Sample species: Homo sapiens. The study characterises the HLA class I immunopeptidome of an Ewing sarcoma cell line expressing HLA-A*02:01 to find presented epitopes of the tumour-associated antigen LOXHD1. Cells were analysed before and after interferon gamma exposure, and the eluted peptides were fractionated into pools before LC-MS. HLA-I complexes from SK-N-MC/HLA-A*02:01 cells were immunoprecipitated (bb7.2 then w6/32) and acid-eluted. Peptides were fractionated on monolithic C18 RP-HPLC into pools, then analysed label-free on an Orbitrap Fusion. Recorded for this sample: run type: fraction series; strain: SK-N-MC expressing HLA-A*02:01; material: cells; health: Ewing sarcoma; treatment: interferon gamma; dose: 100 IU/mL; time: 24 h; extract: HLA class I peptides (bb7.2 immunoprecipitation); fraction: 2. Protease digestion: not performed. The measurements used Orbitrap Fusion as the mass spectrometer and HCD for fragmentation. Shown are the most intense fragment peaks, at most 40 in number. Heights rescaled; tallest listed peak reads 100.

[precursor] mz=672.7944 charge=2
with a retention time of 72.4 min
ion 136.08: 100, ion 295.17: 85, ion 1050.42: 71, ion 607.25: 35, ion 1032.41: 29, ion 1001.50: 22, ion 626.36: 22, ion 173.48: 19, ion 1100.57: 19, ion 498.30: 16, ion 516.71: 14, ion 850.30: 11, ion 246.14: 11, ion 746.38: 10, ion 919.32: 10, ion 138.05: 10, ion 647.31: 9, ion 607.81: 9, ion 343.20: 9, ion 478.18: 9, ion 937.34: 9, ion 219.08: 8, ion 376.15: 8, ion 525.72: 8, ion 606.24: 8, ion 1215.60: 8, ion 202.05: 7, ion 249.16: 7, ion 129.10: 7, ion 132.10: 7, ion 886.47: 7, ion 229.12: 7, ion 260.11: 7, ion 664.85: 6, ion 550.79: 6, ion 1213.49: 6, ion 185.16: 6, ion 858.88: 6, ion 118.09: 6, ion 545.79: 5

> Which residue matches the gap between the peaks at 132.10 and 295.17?
gap=163.07; residue=tyrosine (Y); residue mass=163.06

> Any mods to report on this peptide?
Yes. Mods: oxidation on M2.

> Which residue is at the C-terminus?
L/I, that is, leucine or isoleucine.

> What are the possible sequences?
1. AM[Oxidation]MQQDESIYL, 0.95

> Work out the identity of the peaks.
y1 at 132.10; imm(Y) at 136.08; b2 at 219.08; int MQ at 260.11; y2 at 295.17; b4 at 478.18; b5 at 606.24; b7 at 850.30; b8-H2O at 919.32; b8 at 937.34; b9-H2O at 1032.41; b9 at 1050.42; b10 at 1213.49

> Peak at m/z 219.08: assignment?
You are looking at b2 at m/z 219.08, which corresponds to the first 2 residues (AM), charge 1+.